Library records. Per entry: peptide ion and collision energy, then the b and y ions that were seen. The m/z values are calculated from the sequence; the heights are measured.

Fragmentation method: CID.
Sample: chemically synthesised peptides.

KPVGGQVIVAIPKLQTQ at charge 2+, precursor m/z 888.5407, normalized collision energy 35
248.124 1 y_2
325.223 2 b_3
376.183 1 y_3
382.245 1 b_4
390.242 1 b_8++
439.266 2 b_5
475.295 1 b_10++
489.267 1 y_4
499.306 1 y_9++
531.837 1 b_11++
555.848 1 y_10++
567.325 3 b_6
580.364 2 b_12++
605.382 1 y_11++
617.362 2 y_5
644.411 2 b_13++
666.393 8 b_7
669.411 1 y_12++
700.953 5 b_14++
714.414 74 y_6
726.433 1 y_14++
764.982 13 b_15++
775.967 1 y_15++
779.477 13 b_8
815.506 14 b_16++
824.493 7 y_16++
827.499 10 y_7
878.546 12 b_9
898.536 6 y_8
949.583 16 b_10
997.604 11 y_9
1062.667 100 b_11
1110.688 8 y_10
1159.720 1 b_12
1209.757 3 y_11
1287.815 5 b_13
1337.815 1 y_12
1394.837 1 y_13
1400.899 6 b_14
1451.858 5 y_14
1528.957 1 b_15
1550.927 2 y_15
1630.005 1 b_16
1647.979 1 y_16

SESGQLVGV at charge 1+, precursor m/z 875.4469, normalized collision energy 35
274.176 1 y_3
304.114 1 b_3
361.135 1 b_4
387.260 1 y_4
489.194 6 b_5
515.319 2 y_5
572.340 2 y_6
602.278 23 b_6
659.372 9 y_7
701.346 100 b_7
758.368 16 b_8
788.415 1 y_8

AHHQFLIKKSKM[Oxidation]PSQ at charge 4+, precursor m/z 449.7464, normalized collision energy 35
147.076 6 y_1
173.585 1 b_3++
209.103 22 b_2
234.108 1 y_2
237.614 3 b_4++
274.478 1 y_7+++
283.157 1 b_7+++
303.649 1 y_5++
311.148 9 b_5++
317.176 1 y_8+++
325.856 1 b_8+++
331.161 3 y_3
346.162 8 b_3
347.165 2 y_6++
354.871 2 y_9+++
367.690 8 b_6++
368.554 14 b_9+++
392.565 2 y_10+++
397.565 3 b_10+++
411.213 3 y_7++
424.232 3 b_7++
440.263 2 b_11+++
441.588 97 y_11+++
474.221 4 b_4
475.260 4 y_8++
484.274 7 y_12+++
488.280 1 b_8++
489.275 6 b_12+++
521.626 3 b_13+++
529.961 100 y_13+++
531.802 17 y_9++
550.636 60 b_14+++
552.327 3 b_9++
575.647 9 y_14+++
588.344 10 y_10++
595.843 1 b_10++
606.292 1 y_5
621.289 4 b_5
659.891 1 b_11++
661.879 7 y_11++
693.324 4 y_6
725.908 2 y_12++
733.408 1 b_12++
734.373 2 b_6
794.437 1 y_13++
821.419 1 y_7
847.457 2 b_7
949.514 1 y_8
975.552 1 b_8
1062.598 1 y_9
1103.647 1 b_9
1175.682 1 y_10

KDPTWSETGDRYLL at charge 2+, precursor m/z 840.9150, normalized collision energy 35
244.129 6 b_2
245.186 1 y_2
341.182 2 b_3
408.249 1 y_3
419.227 1 y_7++
442.230 10 b_4
473.219 1 b_8++
501.730 1 b_9++
527.264 1 y_9++
559.243 1 b_10++
564.350 41 y_4
620.304 2 y_10++
628.309 16 b_5
637.294 8 b_11++
679.377 8 y_5
715.341 6 b_6
718.826 17 b_12++
719.354 66 y_12++
736.399 23 y_6
775.368 68 b_13++
776.868 15 y_13++
837.446 1 y_7
844.384 1 b_7
945.431 6 b_8
966.489 21 y_8
1002.453 5 b_9
1053.521 85 y_9
1117.480 26 b_10
1239.600 35 y_10
1273.581 2 b_11
1340.648 6 y_11
1436.644 4 b_12
1437.701 100 y_12
1549.728 1 b_13
1552.728 19 y_13

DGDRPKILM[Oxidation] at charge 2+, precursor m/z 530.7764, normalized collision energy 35
166.053 19 y_1
173.056 1 b_2
271.122 1 b_5++
279.137 18 y_2
288.083 4 b_3
309.188 1 y_5++
335.169 2 b_6++
387.239 36 y_6++
392.221 9 y_3
444.184 15 b_4
448.253 33 b_8++
473.263 100 y_8++
520.316 5 y_4
541.237 1 b_5
617.369 18 y_5
669.331 23 b_6
773.470 2 y_6
782.416 33 b_7
888.497 1 y_7
895.500 46 b_8

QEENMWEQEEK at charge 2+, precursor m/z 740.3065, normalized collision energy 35
258.108 7 b_2
276.155 8 y_2
387.151 16 b_3
405.198 16 y_3
424.693 1 y_6++
490.213 1 y_7++
501.194 1 b_4
533.257 43 y_4
547.235 5 y_8++
611.756 7 y_9++
632.234 14 b_5
662.299 71 y_5
676.277 5 y_10++
818.314 9 b_6
848.378 100 y_6
947.356 15 b_7
979.419 19 y_7
1075.415 6 b_8
1093.462 16 y_8
1204.458 9 b_9
1222.505 14 y_9
1333.500 7 b_10
1351.547 1 y_10

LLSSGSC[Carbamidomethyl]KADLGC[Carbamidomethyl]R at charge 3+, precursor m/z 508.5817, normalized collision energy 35
168.078 1 y_2++
175.119 1 y_1
227.175 11 b_2
253.131 1 y_4++
310.645 1 y_5++
314.207 2 b_3
335.150 1 y_2
346.163 1 y_6++
392.171 4 y_3
401.239 1 b_4
410.211 1 y_7++
417.213 1 b_8++
452.731 2 b_9++
458.261 1 b_5
490.226 3 y_8++
505.255 1 y_4
533.742 2 y_9++
545.293 1 b_6
562.253 6 y_10++
566.787 2 b_11++
605.769 7 y_11++
620.282 2 y_5
649.285 100 y_12++
675.313 1 b_13++
691.319 1 y_6
705.827 6 y_13++
819.414 1 y_7
833.419 1 b_8
904.456 1 b_9
1019.483 1 b_10

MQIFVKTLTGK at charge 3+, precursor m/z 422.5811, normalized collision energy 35
147.113 1 y_1
153.095 1 y_3++
204.134 1 y_2
209.637 1 y_4++
260.106 17 b_2
260.160 17 y_5++
305.182 4 y_3
324.208 3 y_6++
373.190 4 b_3
373.742 3 y_7++
374.215 3 b_6++
418.266 1 y_4
447.276 14 y_8++
481.281 1 b_8++
503.818 100 y_9++
519.314 7 y_5
520.259 3 b_4
531.804 1 b_9++
560.315 2 b_10++
567.848 48 y_10++
619.327 4 b_5
647.409 2 y_6
746.477 2 y_7
747.422 1 b_6
848.470 1 b_7
893.545 1 y_8
1006.630 1 y_9